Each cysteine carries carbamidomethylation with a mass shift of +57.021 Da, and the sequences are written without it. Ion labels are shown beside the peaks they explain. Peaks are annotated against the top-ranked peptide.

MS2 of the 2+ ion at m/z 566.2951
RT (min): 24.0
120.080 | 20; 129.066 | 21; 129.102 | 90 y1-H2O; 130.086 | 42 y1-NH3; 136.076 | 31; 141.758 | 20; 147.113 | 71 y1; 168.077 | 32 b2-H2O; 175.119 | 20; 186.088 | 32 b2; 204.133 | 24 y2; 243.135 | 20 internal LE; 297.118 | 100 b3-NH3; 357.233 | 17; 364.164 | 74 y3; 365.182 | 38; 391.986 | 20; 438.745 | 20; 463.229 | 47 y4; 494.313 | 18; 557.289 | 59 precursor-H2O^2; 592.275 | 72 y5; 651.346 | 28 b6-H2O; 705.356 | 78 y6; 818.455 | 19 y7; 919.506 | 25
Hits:
* QGQILEVCGK [0.99]
Mods: only the fixed ones | Calculated mass: 1130.5754 Da | Intensity explained: 76% | Backbone bonds with an ion: 8 of 9 | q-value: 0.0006 | Precursor neutral mass: 1130.576 Da

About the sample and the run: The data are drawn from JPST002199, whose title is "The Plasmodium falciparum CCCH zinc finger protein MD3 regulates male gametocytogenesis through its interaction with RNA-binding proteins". Proteins were digested with trypsin. For these spectra the fragmentation method was HCD.